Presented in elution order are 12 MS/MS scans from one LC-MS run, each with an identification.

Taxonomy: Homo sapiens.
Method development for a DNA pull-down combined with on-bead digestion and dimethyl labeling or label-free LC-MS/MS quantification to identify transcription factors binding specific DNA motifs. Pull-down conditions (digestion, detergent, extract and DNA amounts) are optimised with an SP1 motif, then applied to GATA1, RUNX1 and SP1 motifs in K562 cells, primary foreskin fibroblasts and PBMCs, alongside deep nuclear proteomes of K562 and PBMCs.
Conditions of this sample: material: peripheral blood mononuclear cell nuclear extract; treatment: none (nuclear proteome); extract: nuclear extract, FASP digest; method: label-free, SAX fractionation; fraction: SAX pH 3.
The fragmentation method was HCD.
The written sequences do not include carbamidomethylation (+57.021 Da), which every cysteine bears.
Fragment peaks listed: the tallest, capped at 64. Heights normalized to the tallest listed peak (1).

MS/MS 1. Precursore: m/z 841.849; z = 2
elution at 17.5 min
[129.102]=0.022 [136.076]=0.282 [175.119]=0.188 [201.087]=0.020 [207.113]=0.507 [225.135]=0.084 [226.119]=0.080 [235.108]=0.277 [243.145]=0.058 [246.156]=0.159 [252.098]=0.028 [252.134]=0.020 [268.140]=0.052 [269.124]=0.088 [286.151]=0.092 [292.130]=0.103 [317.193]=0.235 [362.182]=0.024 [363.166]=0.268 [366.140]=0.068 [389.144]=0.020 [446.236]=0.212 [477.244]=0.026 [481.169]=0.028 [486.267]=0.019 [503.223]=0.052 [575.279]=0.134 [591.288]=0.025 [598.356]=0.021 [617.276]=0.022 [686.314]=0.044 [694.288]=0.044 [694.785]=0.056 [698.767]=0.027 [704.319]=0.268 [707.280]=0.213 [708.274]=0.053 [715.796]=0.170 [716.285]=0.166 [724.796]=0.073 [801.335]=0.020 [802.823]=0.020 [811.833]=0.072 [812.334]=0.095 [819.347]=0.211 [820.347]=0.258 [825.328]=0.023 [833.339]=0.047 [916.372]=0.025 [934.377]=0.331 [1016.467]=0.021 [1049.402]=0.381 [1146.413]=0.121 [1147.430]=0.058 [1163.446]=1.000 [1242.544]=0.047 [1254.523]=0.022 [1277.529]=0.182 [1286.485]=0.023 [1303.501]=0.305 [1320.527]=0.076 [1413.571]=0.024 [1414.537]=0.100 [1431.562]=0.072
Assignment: AYQR[Deamidated]NDDDEEEAAR
Conf.: 0.99
Could also be: -
Theoretical neutral mass: 1681.6816 Da | Intensity explained: 74% | Protein's organism: Homo sapiens | Order not fixed by the main ion series: A1-Y2
Fragment assignments:
imm(Y) 136.076
y1 175.119
int. EA 201.087
a2 207.113
b2 235.108
y2 246.156
int. QR[Deamidated] 286.151
int. YQ 292.130
y3 317.193
b3 363.166
y4 446.236
b4-NH3 503.223
y5 575.279
y6-H2O 686.314
y6 704.319
y12-H2O++ 715.796
y12-NH3++ 716.285
y12++ 724.796
y7-H2O 801.335
y7 819.347
prec-NH3++ 833.339
y8-H2O 916.372
y8 934.377
y9 1049.402
y10-NH3 1146.413
y10 1163.446
y11-NH3 1303.501
y11 1320.527
y12-NH3 1431.562

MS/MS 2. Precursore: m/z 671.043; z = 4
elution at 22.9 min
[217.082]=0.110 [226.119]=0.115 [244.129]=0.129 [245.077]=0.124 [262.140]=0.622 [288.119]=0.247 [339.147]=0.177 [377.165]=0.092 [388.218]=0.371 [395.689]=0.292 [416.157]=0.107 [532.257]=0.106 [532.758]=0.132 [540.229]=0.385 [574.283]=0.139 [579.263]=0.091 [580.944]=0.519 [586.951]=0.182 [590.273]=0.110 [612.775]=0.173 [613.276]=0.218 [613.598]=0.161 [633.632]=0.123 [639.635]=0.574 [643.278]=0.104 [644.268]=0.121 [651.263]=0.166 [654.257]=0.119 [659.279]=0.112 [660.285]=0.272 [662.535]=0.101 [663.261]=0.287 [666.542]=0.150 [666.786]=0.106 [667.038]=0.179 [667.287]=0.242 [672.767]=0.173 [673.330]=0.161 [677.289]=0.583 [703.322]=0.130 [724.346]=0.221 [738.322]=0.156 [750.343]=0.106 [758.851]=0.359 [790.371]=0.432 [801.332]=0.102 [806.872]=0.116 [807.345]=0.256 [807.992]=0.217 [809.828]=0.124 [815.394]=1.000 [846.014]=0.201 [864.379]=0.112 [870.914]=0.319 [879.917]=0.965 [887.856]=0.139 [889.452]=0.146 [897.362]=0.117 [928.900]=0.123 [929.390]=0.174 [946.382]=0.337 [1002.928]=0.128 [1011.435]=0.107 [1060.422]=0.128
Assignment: KDEATDGGGDNKEGEDSSVIHYDDK
Conf.: 0.99
Could also be: -
Theoretical neutral mass: 2680.1372 Da | Intensity explained: 42% | Protein's organism: Homo sapiens | Order not fixed by the main ion series: K1-D2, E3-D6, G7-D10, K12-E13, G14-D16, D24-K25
Fragment assignments:
b2-H2O 226.119
b2 244.129
y2 262.140
int. ATD 288.119
y5++ 339.147
y3 377.165
y6++ 395.689
int. HYD 416.157
y9++ 532.257
y9++ 13C 532.758
y4 540.229
y15+++ 579.263
b13++ 659.279
b6 660.285
prec-H2O++++ 666.542
prec-NH3++++ 666.786
prec-NH3++++ 13C 667.038
prec-NH3++++ 13C2 667.287
y5 677.289
y13-H2O++ 738.322
y6 790.371
b23+++ 807.345
b16++ 809.828
b18-H2O++ 887.856
y7 889.452
b10 946.382
b20++ 1002.928
y19++ 1011.435
b11 1060.422

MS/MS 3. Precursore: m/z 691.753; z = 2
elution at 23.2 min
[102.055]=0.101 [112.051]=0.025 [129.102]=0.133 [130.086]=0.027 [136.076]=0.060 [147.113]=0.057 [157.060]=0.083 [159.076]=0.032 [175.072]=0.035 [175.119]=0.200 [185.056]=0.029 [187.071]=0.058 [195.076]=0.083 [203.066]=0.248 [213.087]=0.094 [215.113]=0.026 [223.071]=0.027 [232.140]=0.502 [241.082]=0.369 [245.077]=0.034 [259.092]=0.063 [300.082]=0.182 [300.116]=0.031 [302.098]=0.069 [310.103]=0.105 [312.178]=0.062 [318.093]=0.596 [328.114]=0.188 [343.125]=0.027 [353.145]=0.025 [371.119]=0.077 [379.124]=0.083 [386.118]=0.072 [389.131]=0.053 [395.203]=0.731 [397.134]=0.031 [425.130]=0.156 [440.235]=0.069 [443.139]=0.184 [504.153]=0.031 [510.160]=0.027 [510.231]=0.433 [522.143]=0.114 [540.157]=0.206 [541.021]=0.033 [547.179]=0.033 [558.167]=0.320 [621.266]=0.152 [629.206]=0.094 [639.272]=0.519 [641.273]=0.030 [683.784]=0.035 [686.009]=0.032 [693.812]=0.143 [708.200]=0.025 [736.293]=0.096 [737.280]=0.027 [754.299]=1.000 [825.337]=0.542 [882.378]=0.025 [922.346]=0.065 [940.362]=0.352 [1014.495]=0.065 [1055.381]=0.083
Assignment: [Gln->pyro-Glu]-QESDDADEDYGR
Conf.: 0.99
Could also be: -
Theoretical neutral mass: 1381.4906 Da | Intensity explained: 84% | Protein's organism: Homo sapiens | Order not fixed by the main ion series: Q1-E2
Fragment assignments:
imm(E) 102.055
imm(Y) 136.076
int. DA-CO 159.076
int. SD-CO 175.072
y1 175.119
int. SD-H2O 185.056
int. DA 187.071
int. SD 203.066
a2 213.087
y2-NH3 215.113
b2-H2O 223.071
y2 232.140
b2 241.082
int. DE 245.077
int. SDD-H2O 300.082
a3 300.116
int. DDA 302.098
b3-H2O 310.103
int. SDD 318.093
b3 328.114
int. SDDA 389.131
y3 395.203
b4-H2O 425.130
b4 443.139
y4 510.231
b5-H2O 540.157
b5 558.167
y5-H2O 621.266
b6 629.206
y5 639.272
y6-H2O 736.293
y6-NH3 737.280
y6 754.299
y7 825.337
y8-H2O 922.346
y8 940.362
y9 1055.381

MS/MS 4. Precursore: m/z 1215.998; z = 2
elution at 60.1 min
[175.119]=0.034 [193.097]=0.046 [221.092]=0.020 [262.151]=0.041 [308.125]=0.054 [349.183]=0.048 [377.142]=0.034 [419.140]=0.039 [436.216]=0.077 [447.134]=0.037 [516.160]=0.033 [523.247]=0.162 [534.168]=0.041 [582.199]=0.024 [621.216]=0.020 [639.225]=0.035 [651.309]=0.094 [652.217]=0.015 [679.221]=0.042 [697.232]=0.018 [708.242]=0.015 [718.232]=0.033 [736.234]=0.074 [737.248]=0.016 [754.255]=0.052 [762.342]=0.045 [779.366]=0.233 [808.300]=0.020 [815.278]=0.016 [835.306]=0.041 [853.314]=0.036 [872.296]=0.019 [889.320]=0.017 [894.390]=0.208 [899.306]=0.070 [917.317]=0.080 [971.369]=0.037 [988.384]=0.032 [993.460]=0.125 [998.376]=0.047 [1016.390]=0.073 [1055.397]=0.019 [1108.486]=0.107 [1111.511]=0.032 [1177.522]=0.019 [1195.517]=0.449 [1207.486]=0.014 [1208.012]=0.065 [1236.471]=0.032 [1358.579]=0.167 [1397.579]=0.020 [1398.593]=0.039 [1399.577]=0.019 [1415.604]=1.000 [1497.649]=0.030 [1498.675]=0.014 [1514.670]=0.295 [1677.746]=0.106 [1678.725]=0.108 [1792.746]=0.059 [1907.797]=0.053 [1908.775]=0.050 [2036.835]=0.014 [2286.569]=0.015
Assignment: GYSSEDDYVGYSDVDQQSSSSR
Conf.: 0.99
Could also be: -
Theoretical neutral mass: 2429.9731 Da | Intensity explained: 86% | Protein's organism: Homo sapiens | Order not fixed by the main ion series: G1-Y2
Fragment assignments:
y1 175.119
a2 193.097
b2 221.092
y2 262.151
b3 308.125
y3 349.183
b4-H2O 377.142
int. SSED 419.140
y4 436.216
int. SEDD 447.134
y5 523.247
b6-H2O 621.216
b6 639.225
y6 651.309
b7-H2O 736.234
b7 754.255
y7-NH3 762.342
y7 779.366
a8 889.320
y8 894.390
b8-H2O 899.306
b8 917.317
a9 988.384
y9 993.460
b9-H2O 998.376
b9 1016.390
b10-H2O 1055.397
y10 1108.486
y11-H2O 1177.522
y11 1195.517
prec-NH3++ 1207.486
b11 1236.471
y12 1358.579
y13-H2O 1397.579
y13-NH3 1398.593
y13 1415.604
y14-NH3 1497.649
y14 1514.670
y15 1677.746
y16 1792.746
y17 1907.797
y18 2036.835

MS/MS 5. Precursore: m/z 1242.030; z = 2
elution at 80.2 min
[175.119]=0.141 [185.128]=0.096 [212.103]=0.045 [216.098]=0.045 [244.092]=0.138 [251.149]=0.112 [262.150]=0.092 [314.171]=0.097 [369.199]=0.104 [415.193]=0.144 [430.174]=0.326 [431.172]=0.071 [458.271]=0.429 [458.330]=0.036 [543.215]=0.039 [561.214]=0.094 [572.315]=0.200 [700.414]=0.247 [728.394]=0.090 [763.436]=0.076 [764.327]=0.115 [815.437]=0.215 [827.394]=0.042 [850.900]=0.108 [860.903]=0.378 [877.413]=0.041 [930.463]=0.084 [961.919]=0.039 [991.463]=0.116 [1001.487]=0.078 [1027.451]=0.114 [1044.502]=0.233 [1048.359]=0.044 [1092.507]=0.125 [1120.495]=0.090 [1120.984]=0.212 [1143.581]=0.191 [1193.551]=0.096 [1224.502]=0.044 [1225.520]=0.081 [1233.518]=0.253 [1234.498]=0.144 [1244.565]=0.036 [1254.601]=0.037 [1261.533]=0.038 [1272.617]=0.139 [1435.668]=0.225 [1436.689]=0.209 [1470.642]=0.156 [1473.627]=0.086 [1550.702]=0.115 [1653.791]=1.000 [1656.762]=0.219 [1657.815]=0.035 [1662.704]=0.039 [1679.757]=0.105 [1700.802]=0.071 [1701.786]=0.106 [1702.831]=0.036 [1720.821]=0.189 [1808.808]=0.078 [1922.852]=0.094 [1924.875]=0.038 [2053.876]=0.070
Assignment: NEWMNEEDYEVNDDKNPVSR
Conf.: 0.99
Could also be: -
Theoretical neutral mass: 2482.0343 Da | Intensity explained: 46% | Protein's organism: Homo sapiens | Order not fixed by the main ion series: N1-E2, P17-V18
Fragment assignments:
y1 175.119
int. NP 212.103
a2 216.098
b2 244.092
y2 262.150
b3 430.174
y4 458.271
b4 561.214
y5 572.315
y6 700.414
y7 815.437
y8 930.463
y16++ 961.919
y17++ 1027.451
y9 1044.502
b8 1048.359
y18++ 1120.495
y10 1143.581
prec-NH3++ 1233.518
y11-H2O 1254.601
y11 1272.617
y12 1435.668
y13 1550.702
y14-NH3 1662.704
y14 1679.757
y15 1808.808
y16 1922.852
y17 2053.876

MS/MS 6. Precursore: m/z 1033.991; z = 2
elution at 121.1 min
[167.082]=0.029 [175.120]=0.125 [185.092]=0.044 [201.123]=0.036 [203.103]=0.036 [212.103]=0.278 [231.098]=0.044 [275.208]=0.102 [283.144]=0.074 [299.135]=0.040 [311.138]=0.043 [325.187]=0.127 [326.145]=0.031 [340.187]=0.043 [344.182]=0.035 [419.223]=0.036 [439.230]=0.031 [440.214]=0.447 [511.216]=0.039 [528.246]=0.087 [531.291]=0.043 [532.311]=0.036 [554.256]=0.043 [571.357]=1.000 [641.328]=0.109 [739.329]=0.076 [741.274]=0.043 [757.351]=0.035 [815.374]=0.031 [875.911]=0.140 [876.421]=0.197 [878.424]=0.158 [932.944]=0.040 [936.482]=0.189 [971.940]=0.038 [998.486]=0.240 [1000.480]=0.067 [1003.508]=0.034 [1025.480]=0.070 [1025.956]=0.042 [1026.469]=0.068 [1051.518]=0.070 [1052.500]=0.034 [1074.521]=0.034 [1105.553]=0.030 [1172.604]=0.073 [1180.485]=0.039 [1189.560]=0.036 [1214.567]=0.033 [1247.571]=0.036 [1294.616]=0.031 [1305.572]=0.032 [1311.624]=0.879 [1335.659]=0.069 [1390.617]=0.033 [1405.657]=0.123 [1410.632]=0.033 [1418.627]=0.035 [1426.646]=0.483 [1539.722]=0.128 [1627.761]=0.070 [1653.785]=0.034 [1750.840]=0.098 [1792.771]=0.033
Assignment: TTNPNIDPYDSYDPSVLR
Conf.: 0.99
Could also be: -
Theoretical neutral mass: 2065.9593 Da | Intensity explained: 68% | Protein's organism: Homo sapiens | Order not fixed by the main ion series: S11-D13, P14-L17
Fragment assignments:
y1 175.120
b2-H2O 185.092
b2 203.103
int. NP 212.103
b3-H2O 299.135
int. PNI 325.187
int. NPN 326.145
int. NPNI 439.230
int. PNID 440.214
b5-NH3 511.216
b5 528.246
y5 571.357
b6 641.328
b7-NH3 739.329
int. PYDSYD 741.274
y15++ 875.911
y16++ 932.944
y8 936.482
prec-NH3++ 1025.480
y9 1051.518
y10 1214.567
y11-NH3 1294.616
y11 1311.624
y12 1426.646
y13 1539.722
y14 1653.785
y15 1750.840

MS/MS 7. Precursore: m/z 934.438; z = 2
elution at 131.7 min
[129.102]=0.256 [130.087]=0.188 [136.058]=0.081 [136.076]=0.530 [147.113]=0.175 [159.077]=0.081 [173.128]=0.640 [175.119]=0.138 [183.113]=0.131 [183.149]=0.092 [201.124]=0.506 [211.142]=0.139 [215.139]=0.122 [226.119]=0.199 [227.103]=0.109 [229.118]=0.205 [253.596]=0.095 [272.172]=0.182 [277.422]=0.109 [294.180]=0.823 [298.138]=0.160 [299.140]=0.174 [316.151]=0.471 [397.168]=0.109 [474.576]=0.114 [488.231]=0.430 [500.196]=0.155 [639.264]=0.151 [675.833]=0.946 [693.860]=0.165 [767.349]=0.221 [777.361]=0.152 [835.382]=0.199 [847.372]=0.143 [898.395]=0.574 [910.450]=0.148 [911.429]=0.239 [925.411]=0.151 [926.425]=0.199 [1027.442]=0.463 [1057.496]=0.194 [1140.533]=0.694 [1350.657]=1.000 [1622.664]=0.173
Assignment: SLDSDPLLEMKDDDFK
Conf.: 0.99
Could also be: -
Theoretical neutral mass: 1866.8557 Da | Intensity explained: 65% | Protein's organism: Homo sapiens | Order not fixed by the main ion series: S1-L2, S4-D5, P6-L7
Fragment assignments:
y1-H2O 129.102
y1-NH3 130.087
y1 147.113
a2 173.128
b2-H2O 183.113
int. PL-CO 183.149
b2 201.124
int. PL 211.142
int. LD 229.118
y2 294.180
b3-H2O 298.138
b3 316.151
b5-H2O 500.196
y5 639.264
y11++ 675.833
y6 767.349
y7 898.395
y8 1027.442
y9 1140.533
y11 1350.657

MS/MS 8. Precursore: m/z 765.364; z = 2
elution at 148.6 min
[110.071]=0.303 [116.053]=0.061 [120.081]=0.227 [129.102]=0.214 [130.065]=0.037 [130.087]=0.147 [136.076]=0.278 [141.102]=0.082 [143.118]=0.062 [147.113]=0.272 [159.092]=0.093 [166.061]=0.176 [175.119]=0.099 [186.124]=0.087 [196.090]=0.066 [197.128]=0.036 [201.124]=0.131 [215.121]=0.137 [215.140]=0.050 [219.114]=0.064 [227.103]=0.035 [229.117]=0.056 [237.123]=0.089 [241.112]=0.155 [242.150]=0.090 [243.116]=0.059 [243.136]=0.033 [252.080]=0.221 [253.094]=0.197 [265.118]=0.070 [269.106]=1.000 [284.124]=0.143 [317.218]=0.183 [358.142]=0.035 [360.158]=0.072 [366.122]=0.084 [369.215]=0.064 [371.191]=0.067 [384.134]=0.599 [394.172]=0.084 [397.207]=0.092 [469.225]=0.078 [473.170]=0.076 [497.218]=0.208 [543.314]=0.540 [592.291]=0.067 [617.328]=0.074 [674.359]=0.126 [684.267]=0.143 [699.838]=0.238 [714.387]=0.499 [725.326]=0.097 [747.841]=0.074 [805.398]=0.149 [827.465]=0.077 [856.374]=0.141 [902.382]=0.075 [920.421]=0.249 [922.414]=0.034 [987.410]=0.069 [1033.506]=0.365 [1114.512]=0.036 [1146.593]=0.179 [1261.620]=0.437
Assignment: MHDILDMMPEGIK
Conf.: 0.99
Could also be: -
Theoretical neutral mass: 1528.7088 Da | Intensity explained: 66% | Protein's organism: Homo sapiens | Order not fixed by the main ion series: P9-E10, G11-I12
Fragment assignments:
imm(H) 110.071
y1-H2O 129.102
y1-NH3 130.087
y1 147.113
int. DI-CO 201.124
int. PE 227.103
int. DI 229.117
a2 241.112
int. HD 253.094
b2 269.106
int. PEG 284.124
y3 317.218
int. MPE 358.142
int. LDM 360.158
b3-H2O 366.122
b3 384.134
int. PEGI 397.207
a4 469.225
b4 497.218
y5 543.314
b5-H2O 592.291
y6 674.359
y12++ 699.838
b6 725.326
y7 805.398
b7 856.374
y8 920.421
b8 987.410
y9 1033.506
y10 1146.593
y11 1261.620

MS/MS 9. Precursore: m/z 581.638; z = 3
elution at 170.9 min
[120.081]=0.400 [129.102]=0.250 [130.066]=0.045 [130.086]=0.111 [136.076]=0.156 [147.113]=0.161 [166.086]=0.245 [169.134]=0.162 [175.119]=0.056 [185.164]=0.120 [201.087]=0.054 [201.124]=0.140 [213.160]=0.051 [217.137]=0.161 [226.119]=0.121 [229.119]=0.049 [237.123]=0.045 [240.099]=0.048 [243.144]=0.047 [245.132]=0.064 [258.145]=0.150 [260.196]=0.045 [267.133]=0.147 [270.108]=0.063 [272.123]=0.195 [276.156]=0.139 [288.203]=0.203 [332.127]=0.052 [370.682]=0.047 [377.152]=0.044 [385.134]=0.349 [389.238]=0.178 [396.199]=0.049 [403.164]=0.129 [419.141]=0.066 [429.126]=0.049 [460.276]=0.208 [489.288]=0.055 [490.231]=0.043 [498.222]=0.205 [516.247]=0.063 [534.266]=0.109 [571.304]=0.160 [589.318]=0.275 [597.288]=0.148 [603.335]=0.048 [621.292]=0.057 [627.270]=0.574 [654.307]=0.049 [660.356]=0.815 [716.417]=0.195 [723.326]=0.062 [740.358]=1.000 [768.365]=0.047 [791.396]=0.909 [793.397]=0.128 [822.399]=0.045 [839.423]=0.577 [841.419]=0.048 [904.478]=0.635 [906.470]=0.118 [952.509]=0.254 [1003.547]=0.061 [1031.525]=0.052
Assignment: NKPGDDIVLMAEALEK
Conf.: 0.99
Could also be: -
Theoretical neutral mass: 1741.8920 Da | Intensity explained: 76% | Protein's organism: Homo sapiens | Order not fixed by the main ion series: N1-K2, P3-D6
Fragment assignments:
y1-H2O 129.102
y2-NH3++ 130.066
y1-NH3 130.086
y1 147.113
int. IV-CO 185.164
int. AE 201.087
int. DI-CO 201.124
int. IV 213.160
int. LM-CO 217.137
b2-NH3 226.119
int. DI 229.119
b2 243.144
int. LM 245.132
y2-H2O 258.145
int. PGD 270.108
int. AEA 272.123
y2 276.156
int. MAE 332.127
b7++ 370.682
int. PGDD 385.134
y3 389.238
y7++ 396.199
int. MAEA 403.164
y4 460.276
int. PGDDI 498.222
y5-H2O 571.304
y5 589.318
int. PGDDIV 597.288
b6 627.270
y6 660.356
b7-NH3 723.326
b7 740.358
y7 791.396
b8-NH3 822.399
b8 839.423
y8 904.478
b9 952.509
y9 1003.547

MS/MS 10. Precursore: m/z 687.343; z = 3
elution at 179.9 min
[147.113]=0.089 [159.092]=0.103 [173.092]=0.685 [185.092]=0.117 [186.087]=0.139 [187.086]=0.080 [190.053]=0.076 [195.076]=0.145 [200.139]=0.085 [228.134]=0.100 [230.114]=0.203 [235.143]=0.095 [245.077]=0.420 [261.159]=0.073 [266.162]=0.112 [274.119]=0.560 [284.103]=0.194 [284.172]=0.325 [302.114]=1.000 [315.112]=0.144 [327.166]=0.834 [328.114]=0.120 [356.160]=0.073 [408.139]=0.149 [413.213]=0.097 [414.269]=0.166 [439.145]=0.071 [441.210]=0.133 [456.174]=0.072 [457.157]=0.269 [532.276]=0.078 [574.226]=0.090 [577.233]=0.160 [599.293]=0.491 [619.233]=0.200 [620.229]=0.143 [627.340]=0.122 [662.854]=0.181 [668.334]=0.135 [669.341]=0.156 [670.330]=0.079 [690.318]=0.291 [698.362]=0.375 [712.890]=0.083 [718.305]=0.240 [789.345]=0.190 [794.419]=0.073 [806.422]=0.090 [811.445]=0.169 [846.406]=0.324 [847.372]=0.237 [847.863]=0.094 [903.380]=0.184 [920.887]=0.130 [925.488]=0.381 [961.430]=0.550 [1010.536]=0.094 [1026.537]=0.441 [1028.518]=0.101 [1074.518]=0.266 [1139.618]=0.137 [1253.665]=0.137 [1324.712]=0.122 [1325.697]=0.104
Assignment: QTDEYVANLTNLVWEHK
Conf.: 0.99
Could also be: -
Theoretical neutral mass: 2059.0011 Da | Intensity explained: 37% | Protein's organism: Homo sapiens | Order not fixed by the main ion series: Q1-T2, D3-V6
Fragment assignments:
y1 147.113
imm(W) 159.092
b2 230.114
y2-H2O 266.162
y2 284.172
b3-NH3 328.114
int. DEY 408.139
y3 413.213
b4-H2O 456.174
b4-NH3 457.157
y4 599.293
b5-H2O 619.233
y10++ 627.340
y11++ 662.854
y5 698.362
b6-H2O 718.305
b7-H2O 789.345
y6-NH3 794.419
y6 811.445
b8-H2O 903.380
y7 925.488
y8 1026.537
y9 1139.618
y10 1253.665
y11 1324.712

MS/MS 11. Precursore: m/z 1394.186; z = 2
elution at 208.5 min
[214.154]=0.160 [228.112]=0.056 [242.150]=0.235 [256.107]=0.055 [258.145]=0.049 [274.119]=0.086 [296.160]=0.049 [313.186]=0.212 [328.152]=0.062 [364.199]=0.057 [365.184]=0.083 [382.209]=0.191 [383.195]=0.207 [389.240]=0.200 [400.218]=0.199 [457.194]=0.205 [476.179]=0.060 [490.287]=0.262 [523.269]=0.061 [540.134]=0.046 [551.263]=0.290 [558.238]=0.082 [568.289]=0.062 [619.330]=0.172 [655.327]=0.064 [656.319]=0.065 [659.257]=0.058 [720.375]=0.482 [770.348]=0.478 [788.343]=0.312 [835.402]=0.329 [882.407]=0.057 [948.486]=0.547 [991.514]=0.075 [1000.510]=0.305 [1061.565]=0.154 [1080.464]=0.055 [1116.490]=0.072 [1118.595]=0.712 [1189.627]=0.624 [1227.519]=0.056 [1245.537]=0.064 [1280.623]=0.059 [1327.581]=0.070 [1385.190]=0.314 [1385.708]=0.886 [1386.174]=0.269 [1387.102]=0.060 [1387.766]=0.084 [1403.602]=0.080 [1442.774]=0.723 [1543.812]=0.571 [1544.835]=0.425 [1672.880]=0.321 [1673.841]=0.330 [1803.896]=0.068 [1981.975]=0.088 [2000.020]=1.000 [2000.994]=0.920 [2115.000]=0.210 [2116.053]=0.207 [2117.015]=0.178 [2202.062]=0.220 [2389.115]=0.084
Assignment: QLASWSDPTEETGPVAGILDTETLEK
Conf.: 0.99
Could also be: -
Theoretical neutral mass: 2786.3498 Da | Intensity explained: 65% | Protein's organism: Homo sapiens | Order not fixed by the main ion series: Q1-L2, S6-D7, P8-E10, G13-V15, L24-K26
Fragment assignments:
a2 214.154
b2 242.150
int. SW-H2O 256.107
y2-H2O 258.145
int. SW 274.119
b3-NH3 296.160
b3 313.186
int. PTE 328.152
b4-H2O 382.209
b4-NH3 383.195
y3 389.240
b4 400.218
int. PTEE 457.194
int. SWSD 476.179
y4 490.287
int. PTEET 558.238
b5-H2O 568.289
y5 619.330
b6-H2O 655.327
y6 720.375
b7-H2O 770.348
y7 835.402
y8 948.486
y19-H2O++ 991.514
y19++ 1000.510
y9 1061.565
y10 1118.595
y11 1189.627
b11-NH3 1227.519
b12-H2O 1327.581
prec-H2O++ 1385.190
y14 1442.774
y15 1543.812
y16 1672.880
y19-H2O 1981.975
y19 2000.020
y21 2202.062

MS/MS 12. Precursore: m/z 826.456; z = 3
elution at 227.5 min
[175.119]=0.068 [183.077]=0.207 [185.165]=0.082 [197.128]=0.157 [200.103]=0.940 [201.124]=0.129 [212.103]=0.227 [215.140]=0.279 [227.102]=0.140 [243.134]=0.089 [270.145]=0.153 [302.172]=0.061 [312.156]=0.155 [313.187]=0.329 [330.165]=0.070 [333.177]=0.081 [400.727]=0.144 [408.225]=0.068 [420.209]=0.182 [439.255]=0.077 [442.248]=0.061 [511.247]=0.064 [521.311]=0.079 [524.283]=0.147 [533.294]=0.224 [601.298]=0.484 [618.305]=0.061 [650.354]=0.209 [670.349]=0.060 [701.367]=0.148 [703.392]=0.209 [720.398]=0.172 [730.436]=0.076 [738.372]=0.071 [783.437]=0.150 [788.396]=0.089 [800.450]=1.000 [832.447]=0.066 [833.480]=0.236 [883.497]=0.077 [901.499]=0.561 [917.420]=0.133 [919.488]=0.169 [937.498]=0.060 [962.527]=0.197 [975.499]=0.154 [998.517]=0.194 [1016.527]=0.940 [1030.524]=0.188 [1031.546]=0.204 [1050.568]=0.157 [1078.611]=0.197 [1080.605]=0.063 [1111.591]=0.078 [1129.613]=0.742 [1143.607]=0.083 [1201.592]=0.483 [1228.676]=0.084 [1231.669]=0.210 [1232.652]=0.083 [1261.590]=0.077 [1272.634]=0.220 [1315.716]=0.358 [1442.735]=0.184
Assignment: AQLPNPVLESISVIDTPGILSGEK
Conf.: 0.99
Could also be: -
Theoretical neutral mass: 2476.3425 Da | Intensity explained: 70% | Protein's organism: Homo sapiens | Order not fixed by the main ion series: A1-Q2, P4-N5, P6-V7, S10-I11, G18-I19, G22-K24
Fragment assignments:
b2-NH3 183.077
int. PV 197.128
b2 200.103
int. SI 201.124
int. PN 212.103
int. LE-CO 215.140
int. LE 243.134
int. LES-H2O 312.156
b3 313.187
int. LES 330.165
y3 333.177
y8++ 400.727
int. PNPV 408.225
y4 420.209
int. PVLE 439.255
y9-H2O++ 442.248
int. PNPVL 521.311
b5 524.283
y5 533.294
int. PNPVLE 650.354
y7 703.392
b7 720.398
y8 800.450
b8 833.480
y9-H2O 883.497
y9 901.499
b9 962.527
y10-H2O 998.517
y10 1016.527
b10-H2O 1031.546
y11-H2O 1111.591
y11 1129.613
y12 1228.676
b12-H2O 1231.669
b12-NH3 1232.652
y13 1315.716